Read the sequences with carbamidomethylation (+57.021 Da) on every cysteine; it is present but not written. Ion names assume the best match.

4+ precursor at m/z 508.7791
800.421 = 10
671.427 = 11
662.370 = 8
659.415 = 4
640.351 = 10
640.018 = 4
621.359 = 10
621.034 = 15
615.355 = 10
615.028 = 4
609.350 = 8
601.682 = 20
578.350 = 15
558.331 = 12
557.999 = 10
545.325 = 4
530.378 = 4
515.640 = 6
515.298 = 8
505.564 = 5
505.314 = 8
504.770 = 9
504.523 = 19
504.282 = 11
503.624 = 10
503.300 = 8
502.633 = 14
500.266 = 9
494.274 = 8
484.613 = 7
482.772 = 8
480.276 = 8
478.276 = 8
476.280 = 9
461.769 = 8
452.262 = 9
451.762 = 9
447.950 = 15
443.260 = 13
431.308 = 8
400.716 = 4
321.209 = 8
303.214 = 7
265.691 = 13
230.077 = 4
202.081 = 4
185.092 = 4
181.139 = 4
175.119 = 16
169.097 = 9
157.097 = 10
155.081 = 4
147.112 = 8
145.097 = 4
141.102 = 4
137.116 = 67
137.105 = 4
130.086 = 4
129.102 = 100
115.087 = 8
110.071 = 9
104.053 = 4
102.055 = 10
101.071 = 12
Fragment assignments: y1 at 175.119, y2 at 303.214, y3 at 431.308, y4 at 530.378, y4++ at 265.691, y5 at 659.415, y7++ at 443.260, y13+++ at 515.298, y14+++ at 557.999, y15+++ at 601.682, y16+++ at 640.018, b2 at 230.077, y5-H2O++ at 321.209, a2 at 202.081, precursor-H2O++++ at 504.282, precursor-NH3++++ at 504.523, E immonium at 102.055, M immonium at 104.053, precursor-NH3++++ M+1 at 504.770, y14+++ M+1 at 558.331, y16+++ M+1 at 640.351
Proposed sequence: NDMKVRKSSTPEEVKKR
ID confidence: 99%
Elemental formula: C84H150N28O28S; Calculated monoisotopic mass: 2031.0895 Da; Mass error: -1.1 ppm; Cleavages seen: 10 of 16; Source protein: Cofilin-1 (CFL1, P23528); Protein positions: 16-32; Species: Homo sapiens; Precursor neutral mass: 2031.087 Da

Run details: Organism: Homo sapiens. Ions fragmented via HCD.